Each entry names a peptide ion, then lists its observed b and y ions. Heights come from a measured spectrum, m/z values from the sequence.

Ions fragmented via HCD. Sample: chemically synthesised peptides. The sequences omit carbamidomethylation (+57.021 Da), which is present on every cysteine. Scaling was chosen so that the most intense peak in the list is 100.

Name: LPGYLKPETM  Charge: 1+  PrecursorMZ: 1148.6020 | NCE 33
150.06=1 (y1)
211.14=7 (b2)
251.11=4 (y2)
268.17=19 (b3)
431.23=100 (b4)
477.20=21 (y4)
544.31=27 (b5)
605.30=22 (y5)
672.41=23 (b6)
769.46=3 (b7)
999.55=2 (b9)
1035.52=2 (y9)

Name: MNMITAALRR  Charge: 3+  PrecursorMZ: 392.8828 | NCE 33
175.12=69 (y1)
222.66=1 (y3 2+)
246.09=57 (b2)
258.17=5 (y4 2+)
293.69=15 (y5 2+)
331.22=4 (y2)
344.22=90 (y6 2+)
377.13=2 (b3)
400.76=69 (y7 2+)
466.28=85 (y8 2+)
523.30=100 (y9 2+)
586.38=13 (y5)
687.43=34 (y6)
800.51=7 (y7)

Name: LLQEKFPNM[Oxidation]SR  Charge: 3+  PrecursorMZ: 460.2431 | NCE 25
175.12=3 (y1)
227.18=33 (b2)
262.15=2 (y2)
310.64=9 (y5 2+)
355.23=4 (b3)
384.18=4 (y6 2+)
409.19=2 (y3)
448.23=14 (y7 2+)
512.75=29 (y8 2+)
523.23=5 (y4)
576.78=100 (y9 2+)
620.28=57 (y5)
633.32=56 (y10 2+)
759.44=3 (b6)
767.35=23 (y6)
895.45=9 (y7)
1024.49=2 (y8)

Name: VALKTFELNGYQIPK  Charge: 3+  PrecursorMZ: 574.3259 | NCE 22
147.11=18 (y1)
171.11=70 (b2)
244.17=88 (y2)
284.20=13 (b3)
357.25=12 (y3)
395.23=26 (b7 2+)
410.22=25 (y7 2+)
412.29=5 (b4)
451.77=22 (b8 2+)
466.76=17 (y8 2+)
485.31=17 (y4)
508.79=19 (b9 2+)
531.28=13 (y9 2+)
537.30=16 (b10 2+)
618.83=6 (b11 2+)
648.37=27 (y5)
682.86=16 (b12 2+)
705.39=94 (y6)
719.39=23 (y12 2+)
739.41=21 (b13 2+)
775.93=92 (y13 2+)
789.45=100 (b7)
811.45=57 (y14 2+)
819.44=88 (y7)
902.53=49 (b8)
932.52=10 (y8)
1016.58=5 (b9)
1309.68=6 (y11)

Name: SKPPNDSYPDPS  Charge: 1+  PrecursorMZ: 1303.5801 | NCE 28
415.18=14 (y4)
578.25=14 (y5)
639.31=44 (b6)
726.34=19 (b7)
889.41=95 (b8)
1088.45=100 (y10)
1101.48=76 (b10)

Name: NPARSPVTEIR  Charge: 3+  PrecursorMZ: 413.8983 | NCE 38
175.12=34 (y1)
212.10=2 (b2)
220.12=1 (b4 2+)
259.65=2 (y4 2+)
263.64=1 (b5 2+)
283.14=1 (b3)
288.20=87 (y2)
312.17=1 (b6 2+)
357.71=1 (y6 2+)
401.23=1 (y7 2+)
412.22=7 (b8 2+)
417.25=24 (y3)
439.24=4 (b4)
479.28=4 (y8 2+)
514.80=16 (y9 2+)
518.29=100 (y4)
526.27=5 (b5)
563.32=11 (y10 2+)
617.36=10 (y5)
714.41=9 (y6)
722.39=1 (b7)
801.45=5 (y7)

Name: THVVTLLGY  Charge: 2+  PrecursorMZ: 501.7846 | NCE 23
182.08=49 (y1)
239.10=100 (y2)
326.19=1 (b6 2+)
338.18=4 (b3)
352.19=13 (y3)
382.74=6 (b7 2+)
411.25=6 (b8 2+)
437.25=5 (b4)
465.27=1 (y4)
538.30=7 (b5)
566.32=2 (y5)
651.38=42 (b6)
665.39=2 (y6)
764.46=71 (y7)
764.47=71 (b7)
821.49=45 (b8)

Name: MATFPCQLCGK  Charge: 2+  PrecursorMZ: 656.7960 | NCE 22
147.11=2 (y1)
203.08=9 (b2)
204.13=4 (y2)
304.13=17 (b3)
364.16=4 (y3)
431.70=24 (y7 2+)
451.20=9 (b4)
505.23=12 (y8 2+)
555.76=13 (y9 2+)
591.28=6 (y10 2+)
765.34=1 (y6)
862.39=100 (y7)
949.43=1 (b8)
1009.46=18 (y8)
1109.46=1 (b9)
1110.51=13 (y9)
1181.54=4 (y10)

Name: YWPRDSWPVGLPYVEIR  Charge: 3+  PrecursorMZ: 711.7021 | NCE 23
288.20=9 (y2)
350.15=19 (b2)
388.72=76 (y6 2+)
496.22=11 (b7 2+)
544.75=13 (b8 2+)
571.83=24 (y10 2+)
594.29=20 (b9 2+)
622.80=29 (b10 2+)
679.34=44 (b11 2+)
776.43=100 (y6)
892.48=78 (y15 2+)
946.54=53 (y8)
991.44=32 (b7)
1187.56=11 (b9)
1244.58=17 (b10)
1357.67=14 (b11)

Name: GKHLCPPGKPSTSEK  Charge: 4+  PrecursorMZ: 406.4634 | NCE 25
147.11=7 (y1)
186.12=6 (b2)
276.14=13 (y5 2+)
283.15=1 (b8 3+)
298.65=25 (b5 2+)
323.18=6 (b3)
324.66=29 (y6 2+)
343.19=30 (y10 3+)
347.18=13 (b6 2+)
363.19=4 (y3)
387.21=2 (b11 3+)
395.71=2 (b7 2+)
396.53=5 (y11 3+)
417.22=3 (y8 2+)
424.22=7 (b8 2+)
434.22=3 (y12 3+)
436.27=7 (b4)
464.24=2 (y4)
465.75=65 (y9 2+)
479.91=5 (y13 3+)
488.26=5 (b9 2+)
492.91=2 (b14 3+)
514.27=100 (y10 2+)
551.27=9 (y5)
594.29=3 (y11 2+)
596.30=15 (b5)
648.32=23 (y6)
674.35=4 (b13 2+)
833.44=3 (y8)
847.42=2 (b8)
930.49=6 (y9)

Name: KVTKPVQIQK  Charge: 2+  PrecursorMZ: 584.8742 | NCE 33
147.11=18 (y1)
228.17=10 (b2)
275.17=14 (y2)
329.22=9 (b3)
388.26=5 (y3)
457.31=13 (b4)
516.31=9 (y4)
520.83=4 (y9 2+)
653.43=3 (b6)
712.44=100 (y6)
781.49=9 (b7)
840.53=14 (y7)
894.58=17 (b8)
941.58=53 (y8)
1022.64=9 (b9)
1040.65=17 (y9)

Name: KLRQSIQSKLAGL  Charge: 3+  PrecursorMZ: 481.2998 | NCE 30
132.10=83 (y1)
189.12=55 (y2)
260.16=13 (y3)
263.68=5 (b4 2+)
307.19=13 (b5 2+)
363.73=62 (b6 2+)
373.24=8 (y4)
427.76=29 (b7 2+)
471.28=12 (b8 2+)
501.34=16 (y5)
535.33=33 (b9 2+)
588.37=64 (y6)
591.87=37 (b10 2+)
600.86=38 (y11 2+)
613.38=20 (b5)
627.39=44 (b11 2+)
655.90=34 (b12 2+)
657.40=100 (y12 2+)
716.43=58 (y7)
726.46=21 (b6)
854.52=10 (b7)
941.55=9 (b8)

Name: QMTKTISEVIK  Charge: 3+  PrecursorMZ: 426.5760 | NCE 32
147.11=60 (y1)
260.11=3 (b2)
260.20=51 (y2)
288.17=1 (y5 2+)
359.27=28 (y3)
361.15=1 (b3)
459.29=4 (y8 2+)
460.23=1 (b8 2+)
488.31=19 (y4)
489.25=2 (b4)
509.81=6 (y9 2+)
575.33=100 (y10 2+)
575.34=100 (y5)
590.30=2 (b5)
688.42=21 (y6)
789.47=26 (y7)